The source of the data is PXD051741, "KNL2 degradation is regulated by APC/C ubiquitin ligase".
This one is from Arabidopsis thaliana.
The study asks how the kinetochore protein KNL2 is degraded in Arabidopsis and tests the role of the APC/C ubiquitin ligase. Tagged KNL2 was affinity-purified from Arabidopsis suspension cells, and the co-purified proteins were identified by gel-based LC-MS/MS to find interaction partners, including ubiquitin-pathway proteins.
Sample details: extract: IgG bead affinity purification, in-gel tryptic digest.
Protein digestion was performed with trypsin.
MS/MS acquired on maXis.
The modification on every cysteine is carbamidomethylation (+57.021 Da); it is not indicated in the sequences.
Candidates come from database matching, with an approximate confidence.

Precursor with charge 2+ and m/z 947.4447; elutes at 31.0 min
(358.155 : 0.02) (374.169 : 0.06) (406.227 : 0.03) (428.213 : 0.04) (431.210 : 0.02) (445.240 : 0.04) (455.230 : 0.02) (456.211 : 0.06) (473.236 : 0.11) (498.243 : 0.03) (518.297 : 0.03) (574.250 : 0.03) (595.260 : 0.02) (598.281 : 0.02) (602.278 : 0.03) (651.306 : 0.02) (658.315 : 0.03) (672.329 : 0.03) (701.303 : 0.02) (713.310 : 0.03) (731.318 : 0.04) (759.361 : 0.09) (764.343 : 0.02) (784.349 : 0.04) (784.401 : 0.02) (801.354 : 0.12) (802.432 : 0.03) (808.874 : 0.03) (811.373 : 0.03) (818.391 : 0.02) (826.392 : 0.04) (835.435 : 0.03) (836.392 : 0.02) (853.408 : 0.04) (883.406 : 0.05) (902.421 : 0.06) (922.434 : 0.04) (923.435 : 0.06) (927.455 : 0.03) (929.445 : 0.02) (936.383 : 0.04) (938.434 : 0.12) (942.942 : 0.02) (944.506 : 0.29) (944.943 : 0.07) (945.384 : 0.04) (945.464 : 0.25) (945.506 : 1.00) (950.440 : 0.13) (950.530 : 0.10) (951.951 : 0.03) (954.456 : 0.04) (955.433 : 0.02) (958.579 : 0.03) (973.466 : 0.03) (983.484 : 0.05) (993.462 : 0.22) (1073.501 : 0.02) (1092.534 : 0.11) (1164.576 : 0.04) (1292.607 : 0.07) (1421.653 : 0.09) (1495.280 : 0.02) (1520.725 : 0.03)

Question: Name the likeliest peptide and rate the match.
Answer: TSANVEEAVAYSEHSATK [99%]

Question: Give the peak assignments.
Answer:
406.227,y4
672.329,y6
759.361,y7
922.434,y8
993.462,y9
1092.534,y10
1292.607,y12
1421.653,y13
1520.725,y14
853.408,y16²⁺
374.169,b4
473.236,b5
602.278,b6
731.318,b7
808.874,y15-H2O²⁺
455.230,b5-H2O
456.211,b5-NH3
713.310,b7-H2O
784.349,b8-H2O
883.406,b9-H2O
954.456,b10-H2O
955.433,b10-NH3
445.240,a5
938.434,precursor-H2O²⁺

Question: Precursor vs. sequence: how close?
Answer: The error is -0.2 ppm relative to the theoretical m/z of 947.4449.